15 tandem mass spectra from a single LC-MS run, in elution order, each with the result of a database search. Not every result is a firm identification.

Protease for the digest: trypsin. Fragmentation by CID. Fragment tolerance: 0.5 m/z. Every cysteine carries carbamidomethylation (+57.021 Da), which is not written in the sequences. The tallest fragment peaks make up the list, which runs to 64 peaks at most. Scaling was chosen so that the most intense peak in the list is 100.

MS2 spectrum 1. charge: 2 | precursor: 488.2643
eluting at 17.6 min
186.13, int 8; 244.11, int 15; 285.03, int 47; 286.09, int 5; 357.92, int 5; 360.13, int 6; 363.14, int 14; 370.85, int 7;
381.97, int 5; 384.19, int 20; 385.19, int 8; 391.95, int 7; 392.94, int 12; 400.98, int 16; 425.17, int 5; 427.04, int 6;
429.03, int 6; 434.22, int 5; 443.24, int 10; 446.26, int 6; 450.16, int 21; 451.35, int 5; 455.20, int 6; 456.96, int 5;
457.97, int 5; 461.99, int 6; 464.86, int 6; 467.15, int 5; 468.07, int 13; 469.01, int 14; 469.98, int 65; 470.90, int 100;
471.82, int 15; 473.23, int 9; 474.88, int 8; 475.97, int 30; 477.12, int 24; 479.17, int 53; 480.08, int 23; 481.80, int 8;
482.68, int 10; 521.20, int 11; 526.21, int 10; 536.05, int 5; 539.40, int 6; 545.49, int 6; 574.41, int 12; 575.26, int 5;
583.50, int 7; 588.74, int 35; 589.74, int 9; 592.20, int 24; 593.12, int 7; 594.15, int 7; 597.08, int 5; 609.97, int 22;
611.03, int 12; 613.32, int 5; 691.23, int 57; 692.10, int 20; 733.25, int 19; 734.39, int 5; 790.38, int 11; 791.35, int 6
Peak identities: y3 = 363.14 | y4 = 450.16 | y5 = 521.20 | y6 = 592.20 | y7 = 691.23 | y8 = 790.38 | b2 = 186.13 | b3 = 285.03 | b4 = 384.19 | b5 = 455.20 | b6 = 526.21 | b7 = 613.32 | prec-H2O++ = 479.17 | y4 isotope = 451.35 | y6 isotope = 593.12 | y7 isotope = 692.10 | y8 isotope = 791.35
Hits:
- NAVVAASSTR	high, 99%

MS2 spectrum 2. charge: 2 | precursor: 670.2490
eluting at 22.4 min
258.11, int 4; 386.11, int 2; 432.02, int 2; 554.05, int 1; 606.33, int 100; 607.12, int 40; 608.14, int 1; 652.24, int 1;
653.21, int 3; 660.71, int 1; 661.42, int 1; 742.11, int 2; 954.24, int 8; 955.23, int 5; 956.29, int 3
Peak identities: y4 = 554.05 | y8 = 954.24 | y10++ = 606.33 | b4 = 386.11 | y8 isotope = 955.23
Hits:
- GAPCPDGMCCSK	fairly high, 90%

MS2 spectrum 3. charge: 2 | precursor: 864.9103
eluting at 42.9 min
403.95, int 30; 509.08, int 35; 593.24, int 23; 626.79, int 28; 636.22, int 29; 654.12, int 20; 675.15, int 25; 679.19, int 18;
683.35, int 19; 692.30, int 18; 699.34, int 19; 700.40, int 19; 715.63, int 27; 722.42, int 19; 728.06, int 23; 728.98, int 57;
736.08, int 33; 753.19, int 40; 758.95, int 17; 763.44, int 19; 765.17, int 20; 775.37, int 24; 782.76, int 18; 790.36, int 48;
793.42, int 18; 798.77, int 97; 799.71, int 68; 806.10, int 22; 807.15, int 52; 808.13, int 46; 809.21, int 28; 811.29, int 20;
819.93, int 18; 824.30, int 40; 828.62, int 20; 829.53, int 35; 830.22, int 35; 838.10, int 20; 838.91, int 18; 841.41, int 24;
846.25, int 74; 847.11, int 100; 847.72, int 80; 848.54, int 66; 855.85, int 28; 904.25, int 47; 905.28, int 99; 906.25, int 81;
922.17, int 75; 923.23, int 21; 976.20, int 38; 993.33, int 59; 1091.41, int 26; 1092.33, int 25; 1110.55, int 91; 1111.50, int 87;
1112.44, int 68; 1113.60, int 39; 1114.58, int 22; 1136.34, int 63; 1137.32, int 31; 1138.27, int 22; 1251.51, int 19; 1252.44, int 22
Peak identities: y4 = 509.08 | y8 = 905.28 | y9 = 976.20 | y10 = 1091.41 | b7 = 753.19 | b8 = 824.30 | prec-H2O++ = 855.85
Hits:
- LPALQDDAPPSDNYGR	fairly high, 90%

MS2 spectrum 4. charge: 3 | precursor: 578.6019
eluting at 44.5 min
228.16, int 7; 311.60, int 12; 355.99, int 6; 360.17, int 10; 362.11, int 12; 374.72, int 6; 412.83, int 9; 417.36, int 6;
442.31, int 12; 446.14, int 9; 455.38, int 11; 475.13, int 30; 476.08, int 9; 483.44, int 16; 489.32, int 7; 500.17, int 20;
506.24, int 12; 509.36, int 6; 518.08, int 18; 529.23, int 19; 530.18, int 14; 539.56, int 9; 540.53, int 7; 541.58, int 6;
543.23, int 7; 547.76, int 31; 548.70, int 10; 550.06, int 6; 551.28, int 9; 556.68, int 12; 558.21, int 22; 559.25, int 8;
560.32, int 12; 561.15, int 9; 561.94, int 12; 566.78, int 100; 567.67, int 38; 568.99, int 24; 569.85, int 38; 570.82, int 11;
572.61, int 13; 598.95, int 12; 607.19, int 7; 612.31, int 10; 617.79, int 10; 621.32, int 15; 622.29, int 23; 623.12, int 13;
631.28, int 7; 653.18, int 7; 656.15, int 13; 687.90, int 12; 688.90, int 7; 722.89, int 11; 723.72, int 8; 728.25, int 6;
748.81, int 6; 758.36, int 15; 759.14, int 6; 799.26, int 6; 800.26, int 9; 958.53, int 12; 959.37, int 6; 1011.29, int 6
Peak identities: y3 = 360.17 | y4 = 475.13 | y5 = 622.29 | y5++ = 311.60 | y7++ = 412.83 | y12++ = 758.36 | b8 = 1011.29 | b9++ = 556.68 | b11++ = 687.90 | y9-H2O++ = 566.78 | b9-H2O++ = 547.76 | b10-H2O++ = 621.32 | b8++ or y12+++ = 506.24 | prec-H2O+++ = 572.61 | y4 isotope = 476.08
Hits:
- AFVEHYYTTFDANR	fairly high, 90%

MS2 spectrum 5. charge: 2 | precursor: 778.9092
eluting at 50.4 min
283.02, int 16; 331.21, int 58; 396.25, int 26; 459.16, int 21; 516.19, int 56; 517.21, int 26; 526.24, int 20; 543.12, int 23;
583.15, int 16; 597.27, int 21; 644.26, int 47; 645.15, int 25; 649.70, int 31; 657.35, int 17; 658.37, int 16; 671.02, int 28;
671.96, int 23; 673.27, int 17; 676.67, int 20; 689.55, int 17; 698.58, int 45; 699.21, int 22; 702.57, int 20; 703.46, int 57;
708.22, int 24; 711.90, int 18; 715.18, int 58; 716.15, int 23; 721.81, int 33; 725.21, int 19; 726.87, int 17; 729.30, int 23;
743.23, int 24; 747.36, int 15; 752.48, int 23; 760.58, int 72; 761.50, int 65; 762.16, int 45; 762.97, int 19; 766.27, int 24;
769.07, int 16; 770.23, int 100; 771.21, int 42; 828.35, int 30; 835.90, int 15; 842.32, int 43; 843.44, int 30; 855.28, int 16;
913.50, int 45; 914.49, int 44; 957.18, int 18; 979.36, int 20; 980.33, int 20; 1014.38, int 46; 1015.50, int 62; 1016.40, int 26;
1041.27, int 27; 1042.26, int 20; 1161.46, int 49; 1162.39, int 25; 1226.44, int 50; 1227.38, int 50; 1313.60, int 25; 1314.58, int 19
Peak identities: y3 = 331.21 | y4 = 459.16 | y5 = 516.19 | y6 = 644.26 | y7 = 715.18 | y8 = 828.35 | y10 = 1014.38 | y11 = 1161.46 | y13++ = 673.27 | y14++ = 721.81 | b3 = 283.02 | b4 = 396.25 | b5 = 543.12 | b7 = 729.30 | b8 = 842.32 | b9 = 913.50 | b12 = 1226.44 | b13 = 1313.60 | b5-NH3 = 526.24 | b6-NH3 = 583.15 | y5 isotope = 517.21 | y6 isotope = 645.15 | y7 isotope = 716.15 | b8 isotope = 843.44 | y11 isotope = 1162.39 | b13 isotope = 1314.58
Hits:
- NPALFGELAQGQSPK	high, 99%

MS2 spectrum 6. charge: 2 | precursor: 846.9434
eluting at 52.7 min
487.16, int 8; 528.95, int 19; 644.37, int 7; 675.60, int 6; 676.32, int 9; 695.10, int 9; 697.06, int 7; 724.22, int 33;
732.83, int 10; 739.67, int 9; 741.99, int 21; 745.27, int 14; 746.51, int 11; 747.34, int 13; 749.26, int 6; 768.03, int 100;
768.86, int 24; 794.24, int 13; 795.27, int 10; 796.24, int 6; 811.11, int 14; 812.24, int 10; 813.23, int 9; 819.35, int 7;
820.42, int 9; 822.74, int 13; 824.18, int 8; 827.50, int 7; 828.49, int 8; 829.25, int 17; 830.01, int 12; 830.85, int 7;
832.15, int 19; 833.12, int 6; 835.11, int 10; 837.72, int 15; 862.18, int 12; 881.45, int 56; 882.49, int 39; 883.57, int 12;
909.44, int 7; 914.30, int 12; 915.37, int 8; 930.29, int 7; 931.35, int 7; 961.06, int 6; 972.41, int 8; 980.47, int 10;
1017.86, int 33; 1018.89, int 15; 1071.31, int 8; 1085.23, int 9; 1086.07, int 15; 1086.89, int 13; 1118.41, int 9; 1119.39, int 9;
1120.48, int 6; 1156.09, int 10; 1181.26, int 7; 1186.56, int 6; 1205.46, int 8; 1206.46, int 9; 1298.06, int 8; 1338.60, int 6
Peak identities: y9 = 881.45 | y10 = 980.47 | y13 = 1338.60 | y15++ = 768.03 | b9 = 909.44 | y9 isotope = 882.49
Hits:
- SAPVNEDVPPLLEAGGK	fairly high, 90%

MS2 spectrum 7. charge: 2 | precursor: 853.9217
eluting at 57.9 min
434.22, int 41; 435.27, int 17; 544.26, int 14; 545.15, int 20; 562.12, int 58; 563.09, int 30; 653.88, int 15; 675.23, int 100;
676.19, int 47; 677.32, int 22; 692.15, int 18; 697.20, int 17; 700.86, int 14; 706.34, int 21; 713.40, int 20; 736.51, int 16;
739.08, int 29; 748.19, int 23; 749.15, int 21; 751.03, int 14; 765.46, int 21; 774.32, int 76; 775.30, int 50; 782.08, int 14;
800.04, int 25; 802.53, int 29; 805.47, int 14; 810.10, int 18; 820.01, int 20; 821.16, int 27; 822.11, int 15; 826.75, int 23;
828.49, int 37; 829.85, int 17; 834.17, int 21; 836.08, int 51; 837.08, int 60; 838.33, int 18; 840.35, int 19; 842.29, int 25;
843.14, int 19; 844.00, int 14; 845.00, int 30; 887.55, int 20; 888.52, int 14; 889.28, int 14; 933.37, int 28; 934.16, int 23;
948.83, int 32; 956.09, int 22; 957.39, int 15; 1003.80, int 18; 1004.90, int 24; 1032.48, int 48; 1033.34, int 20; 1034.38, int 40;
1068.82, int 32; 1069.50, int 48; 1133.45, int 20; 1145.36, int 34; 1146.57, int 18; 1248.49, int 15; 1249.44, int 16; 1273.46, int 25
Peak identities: y4 = 434.22 | y5 = 562.12 | y6 = 675.23 | y7 = 774.32 | y8 = 887.55 | y10 = 1133.45 | y11 = 1248.49 | b7 = 820.01 | b8 = 933.37 | b9 = 1032.48 | b10 = 1145.36 | b11 = 1273.46 | y5-NH3 = 545.15 | prec-H2O++ = 845.00 | y6 isotope = 676.19 | y8 isotope = 888.52 | b9 isotope = 1033.34
Hits:
- VMVEDDMLVIQGETK	high, 99%

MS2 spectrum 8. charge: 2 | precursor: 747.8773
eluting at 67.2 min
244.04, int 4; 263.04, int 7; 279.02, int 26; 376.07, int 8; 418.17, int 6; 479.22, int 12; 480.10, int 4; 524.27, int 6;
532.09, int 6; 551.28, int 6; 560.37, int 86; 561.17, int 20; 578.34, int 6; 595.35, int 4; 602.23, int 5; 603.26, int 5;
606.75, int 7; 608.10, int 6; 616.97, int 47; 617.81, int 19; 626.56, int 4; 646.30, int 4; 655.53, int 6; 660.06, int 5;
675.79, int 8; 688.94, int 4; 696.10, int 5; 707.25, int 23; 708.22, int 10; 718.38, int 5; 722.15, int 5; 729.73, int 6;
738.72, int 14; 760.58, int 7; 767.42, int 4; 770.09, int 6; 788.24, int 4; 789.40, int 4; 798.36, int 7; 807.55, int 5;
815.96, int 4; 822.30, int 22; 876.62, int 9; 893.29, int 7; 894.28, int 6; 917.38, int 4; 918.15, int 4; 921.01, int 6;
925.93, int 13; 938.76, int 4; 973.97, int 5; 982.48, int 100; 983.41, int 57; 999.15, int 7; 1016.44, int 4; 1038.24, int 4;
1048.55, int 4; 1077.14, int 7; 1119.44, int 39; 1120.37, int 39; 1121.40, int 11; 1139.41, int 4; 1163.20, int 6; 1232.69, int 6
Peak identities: y4 = 479.22 | y5 = 578.34 | y6 = 707.25 | y8 = 893.29 | y10 = 1119.44 | y10++ = 560.37 | y11 = 1232.69 | y11++ = 616.97 | b2 = 263.04 | b3 = 376.07 | b5 = 602.23 | b7 = 788.24 | b8 = 917.38 | b9 = 1016.44 | y7-NH3 = 789.40 | prec-H2O++ = 738.72 | y4 isotope = 480.10 | y6 isotope = 708.22
Hits:
- FDLPESVEVFGQK	high, 99%

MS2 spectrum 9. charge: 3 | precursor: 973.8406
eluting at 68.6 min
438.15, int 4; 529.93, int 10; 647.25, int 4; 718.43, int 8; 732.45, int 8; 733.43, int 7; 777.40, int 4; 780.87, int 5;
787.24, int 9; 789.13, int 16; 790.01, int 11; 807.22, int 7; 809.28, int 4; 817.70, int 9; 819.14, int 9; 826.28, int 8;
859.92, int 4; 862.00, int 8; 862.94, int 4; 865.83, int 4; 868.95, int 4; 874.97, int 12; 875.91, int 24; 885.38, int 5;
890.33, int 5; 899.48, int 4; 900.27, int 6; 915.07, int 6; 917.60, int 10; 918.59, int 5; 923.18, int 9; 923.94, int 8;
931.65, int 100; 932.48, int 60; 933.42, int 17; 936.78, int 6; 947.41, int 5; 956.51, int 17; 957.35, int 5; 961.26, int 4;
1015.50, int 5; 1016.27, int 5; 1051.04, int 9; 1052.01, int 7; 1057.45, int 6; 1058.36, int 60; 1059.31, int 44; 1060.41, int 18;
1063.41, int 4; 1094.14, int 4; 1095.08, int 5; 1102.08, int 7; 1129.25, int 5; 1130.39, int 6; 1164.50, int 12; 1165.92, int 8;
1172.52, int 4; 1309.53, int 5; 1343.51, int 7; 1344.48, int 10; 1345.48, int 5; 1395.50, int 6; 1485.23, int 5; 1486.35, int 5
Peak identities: y5 = 647.25 | y7 = 819.14 | y8 = 890.33 | y9 = 961.26 | y10 = 1058.36 | y10++ = 529.93 | y13 = 1343.51 | b13++ = 732.45 | b14++ = 789.13 | b15++ = 817.70 | b16++ = 874.97 | b17++ = 931.65 | b19++ = 1015.50 | b20++ = 1051.04 | y10 isotope = 1059.31
Hits:
- NRIPIVNPSTEEIIGDIPAATAEDVER	fairly high, 90%

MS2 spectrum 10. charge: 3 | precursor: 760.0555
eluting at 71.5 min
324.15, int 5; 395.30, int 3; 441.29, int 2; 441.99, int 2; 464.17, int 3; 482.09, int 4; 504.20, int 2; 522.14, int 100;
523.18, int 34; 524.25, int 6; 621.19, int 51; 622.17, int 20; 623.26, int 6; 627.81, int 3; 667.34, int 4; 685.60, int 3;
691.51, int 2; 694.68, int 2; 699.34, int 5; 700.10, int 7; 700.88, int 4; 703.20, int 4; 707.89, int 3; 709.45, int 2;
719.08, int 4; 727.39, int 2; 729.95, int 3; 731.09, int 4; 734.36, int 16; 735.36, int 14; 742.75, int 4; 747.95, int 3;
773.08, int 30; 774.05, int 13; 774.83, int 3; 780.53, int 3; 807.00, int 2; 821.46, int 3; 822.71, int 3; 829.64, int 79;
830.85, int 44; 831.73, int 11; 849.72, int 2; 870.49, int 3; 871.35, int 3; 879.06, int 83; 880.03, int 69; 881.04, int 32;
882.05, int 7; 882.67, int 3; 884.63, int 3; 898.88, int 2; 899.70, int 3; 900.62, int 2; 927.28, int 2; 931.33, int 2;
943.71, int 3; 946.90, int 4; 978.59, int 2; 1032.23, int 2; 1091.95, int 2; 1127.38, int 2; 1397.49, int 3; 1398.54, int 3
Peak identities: y4 = 522.14 | y5 = 621.19 | y6 = 734.36 | y16++ = 898.88 | b3 = 324.15 | b4 = 395.30 | b5 = 482.09 | b7 = 667.34 | b14 = 1397.49 | b14++ = 699.34 | b15++ = 773.08 | b16++ = 829.64 | b17++ = 879.06 | b5-H2O = 464.17 | y4 isotope = 523.18 | y5 isotope = 622.17
Hits:
- (-17.03)-QLVASGKPENFGGEFLVPSYR	high, 99%

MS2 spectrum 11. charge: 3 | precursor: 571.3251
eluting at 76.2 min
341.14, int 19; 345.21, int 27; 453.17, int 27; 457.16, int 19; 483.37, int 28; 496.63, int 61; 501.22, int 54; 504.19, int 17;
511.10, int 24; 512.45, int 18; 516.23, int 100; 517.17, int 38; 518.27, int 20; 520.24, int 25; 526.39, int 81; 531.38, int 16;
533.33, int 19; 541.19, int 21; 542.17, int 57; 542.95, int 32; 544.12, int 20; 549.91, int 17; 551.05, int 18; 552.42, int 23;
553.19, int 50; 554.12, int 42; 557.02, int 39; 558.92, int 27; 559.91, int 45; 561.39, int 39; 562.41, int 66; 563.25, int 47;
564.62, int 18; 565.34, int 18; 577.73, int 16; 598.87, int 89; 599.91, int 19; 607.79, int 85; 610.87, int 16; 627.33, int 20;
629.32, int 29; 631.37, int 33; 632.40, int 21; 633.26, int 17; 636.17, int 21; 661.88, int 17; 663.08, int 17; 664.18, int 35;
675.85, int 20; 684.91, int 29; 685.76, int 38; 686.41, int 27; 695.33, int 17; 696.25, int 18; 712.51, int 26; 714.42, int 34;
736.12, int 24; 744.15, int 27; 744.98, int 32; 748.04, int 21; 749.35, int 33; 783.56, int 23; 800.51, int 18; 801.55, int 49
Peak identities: y6 = 516.23 | y7 = 629.32 | b12++ = 598.87 | b14++ = 663.08 | b15++ = 712.51 | b16++ = 748.04 | b5-H2O = 541.19 | a3 = 345.21 | b11++ or b5-NH3 = 542.17 | b13++ or y14++ = 627.33 | y6 isotope = 517.17
Hits:
- ENESVLLGAAVLGAVAAK	low, 60%
- another sequence or form	low, 40%

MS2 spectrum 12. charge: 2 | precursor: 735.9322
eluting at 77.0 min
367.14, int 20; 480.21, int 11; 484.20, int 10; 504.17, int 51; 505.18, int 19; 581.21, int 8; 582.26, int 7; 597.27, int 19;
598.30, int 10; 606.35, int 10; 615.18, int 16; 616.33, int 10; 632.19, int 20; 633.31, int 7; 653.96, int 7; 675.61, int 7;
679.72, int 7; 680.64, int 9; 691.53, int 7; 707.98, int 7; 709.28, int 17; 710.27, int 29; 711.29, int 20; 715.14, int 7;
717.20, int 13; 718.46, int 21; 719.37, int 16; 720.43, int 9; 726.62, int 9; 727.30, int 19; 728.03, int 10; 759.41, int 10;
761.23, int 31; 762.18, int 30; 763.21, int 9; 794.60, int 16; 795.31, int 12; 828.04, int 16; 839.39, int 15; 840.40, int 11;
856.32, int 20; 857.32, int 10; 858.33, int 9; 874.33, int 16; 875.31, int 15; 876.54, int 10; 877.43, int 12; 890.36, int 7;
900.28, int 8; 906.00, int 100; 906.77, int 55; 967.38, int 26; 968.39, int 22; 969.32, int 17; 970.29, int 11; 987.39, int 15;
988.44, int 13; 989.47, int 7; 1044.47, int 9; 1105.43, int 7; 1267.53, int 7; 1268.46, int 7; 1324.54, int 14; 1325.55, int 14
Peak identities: y4 = 504.17 | y5 = 632.19 | y6 = 761.23 | y7 = 874.33 | y8 = 987.39 | y12++ = 679.72 | b5 = 484.20 | b6 = 597.27 | b7 = 710.27 | b8 = 839.39 | b9 = 967.38 | b12 = 1324.54 | y5-NH3 = 615.18 | y7-H2O = 856.32 | y4 isotope = 505.18 | b6 isotope = 598.30 | y5 isotope = 633.31 | b12 isotope = 1325.55
Hits:
- LGELALLEQPFIK	high, 99%

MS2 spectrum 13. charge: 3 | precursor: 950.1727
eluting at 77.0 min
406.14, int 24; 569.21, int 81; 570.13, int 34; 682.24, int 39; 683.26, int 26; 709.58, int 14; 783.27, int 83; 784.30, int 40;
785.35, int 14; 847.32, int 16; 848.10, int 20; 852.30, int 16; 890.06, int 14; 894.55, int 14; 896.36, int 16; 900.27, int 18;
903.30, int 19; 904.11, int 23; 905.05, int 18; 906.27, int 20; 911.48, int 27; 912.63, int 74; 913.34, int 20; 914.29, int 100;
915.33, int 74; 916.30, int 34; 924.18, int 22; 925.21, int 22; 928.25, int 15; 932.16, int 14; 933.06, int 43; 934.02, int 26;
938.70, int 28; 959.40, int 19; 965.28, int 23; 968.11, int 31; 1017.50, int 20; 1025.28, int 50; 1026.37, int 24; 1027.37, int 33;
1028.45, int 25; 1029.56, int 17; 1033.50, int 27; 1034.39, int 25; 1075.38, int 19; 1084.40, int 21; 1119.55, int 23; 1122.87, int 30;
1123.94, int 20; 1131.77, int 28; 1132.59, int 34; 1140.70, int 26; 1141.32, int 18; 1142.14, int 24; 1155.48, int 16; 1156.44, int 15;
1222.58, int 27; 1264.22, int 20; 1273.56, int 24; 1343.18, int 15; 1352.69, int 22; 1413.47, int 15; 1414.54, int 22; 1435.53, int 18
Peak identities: y4 = 406.14 | y5 = 569.21 | y6 = 682.24 | y7 = 783.27 | y8 = 914.29 | y9 = 1027.37 | y10 = 1155.48 | y12 = 1413.47 | y16++ = 912.63 | b9 = 1025.28 | b13 = 1435.53 | b15++ = 847.32 | b16++ = 911.48 | b17++ = 968.11 | b18++ = 1033.50 | b19++ = 1084.40 | b20++ = 1140.70 | y8-H2O or a8 = 896.36 | y5 isotope = 570.13 | y7 isotope = 784.30 | y8 isotope = 915.33 | b9 isotope = 1026.37 | y9 isotope = 1028.45 | y10 isotope = 1156.44
Hits:
- ELLKQPQSTPLTVEEQIMTIYTGTK	high, 99%

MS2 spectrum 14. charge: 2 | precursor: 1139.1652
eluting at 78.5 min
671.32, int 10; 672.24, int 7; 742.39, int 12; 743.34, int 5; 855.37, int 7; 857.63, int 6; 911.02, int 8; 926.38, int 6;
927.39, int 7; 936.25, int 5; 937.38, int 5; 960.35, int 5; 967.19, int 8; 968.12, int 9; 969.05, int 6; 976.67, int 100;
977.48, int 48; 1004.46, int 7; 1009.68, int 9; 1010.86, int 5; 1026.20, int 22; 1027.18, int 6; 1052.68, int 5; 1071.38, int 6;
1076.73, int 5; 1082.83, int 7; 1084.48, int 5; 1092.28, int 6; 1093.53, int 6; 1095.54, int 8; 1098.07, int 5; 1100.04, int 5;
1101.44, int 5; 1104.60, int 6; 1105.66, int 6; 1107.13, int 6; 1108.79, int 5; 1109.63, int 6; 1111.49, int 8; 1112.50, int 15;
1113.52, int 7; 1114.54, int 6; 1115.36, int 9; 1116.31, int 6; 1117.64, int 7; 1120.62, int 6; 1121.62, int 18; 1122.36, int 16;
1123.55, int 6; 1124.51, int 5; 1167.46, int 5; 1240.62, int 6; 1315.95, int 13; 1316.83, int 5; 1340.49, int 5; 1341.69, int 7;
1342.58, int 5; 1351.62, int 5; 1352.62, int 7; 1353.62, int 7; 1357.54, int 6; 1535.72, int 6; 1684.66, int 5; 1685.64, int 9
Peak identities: y6 = 671.32 | y7 = 742.39 | y8 = 855.37 | y9 = 926.38 | y11 = 1111.49 | y16 = 1684.66 | y19++ = 976.67 | y20++ = 1026.20 | b9 = 937.38 | b13 = 1351.62 | b15 = 1535.72 | y7 isotope = 743.34
Hits:
- ILVPAVTDQTQGQALAALQVLK	fairly high, 90%

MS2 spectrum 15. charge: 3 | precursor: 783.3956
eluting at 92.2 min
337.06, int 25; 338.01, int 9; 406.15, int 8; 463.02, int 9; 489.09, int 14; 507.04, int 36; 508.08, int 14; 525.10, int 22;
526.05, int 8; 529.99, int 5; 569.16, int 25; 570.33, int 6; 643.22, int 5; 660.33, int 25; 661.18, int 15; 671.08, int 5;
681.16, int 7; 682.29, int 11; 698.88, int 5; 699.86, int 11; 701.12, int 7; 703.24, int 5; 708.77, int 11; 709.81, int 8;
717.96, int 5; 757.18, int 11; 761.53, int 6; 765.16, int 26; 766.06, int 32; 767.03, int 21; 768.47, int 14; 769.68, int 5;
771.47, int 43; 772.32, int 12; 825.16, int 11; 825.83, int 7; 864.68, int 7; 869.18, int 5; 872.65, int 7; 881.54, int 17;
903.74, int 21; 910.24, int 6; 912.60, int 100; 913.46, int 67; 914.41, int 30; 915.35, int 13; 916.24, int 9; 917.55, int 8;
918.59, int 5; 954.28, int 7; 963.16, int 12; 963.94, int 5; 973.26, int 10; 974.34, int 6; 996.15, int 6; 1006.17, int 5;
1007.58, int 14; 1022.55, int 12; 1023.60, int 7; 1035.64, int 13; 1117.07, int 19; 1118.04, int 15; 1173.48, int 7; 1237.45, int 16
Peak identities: y4 = 406.15 | y5 = 569.16 | y6 = 682.29 | y13++ = 757.18 | y16++ = 912.60 | b3 = 337.06 | b5 = 525.10 | b13++ = 717.96 | b18++ = 1022.55 | b5-H2O = 507.04 | b13-H2O++ = 708.77 | b16-H2O++ = 881.54 | y17++ or b17-H2O++ = 963.16 | b5-H2O isotope = 508.08 | b5 isotope = 526.05 | y5 isotope = 570.33
Hits:
- (-17.03)-QPQSTPLTVEEQIMTIYTGTK	fairly high, 90%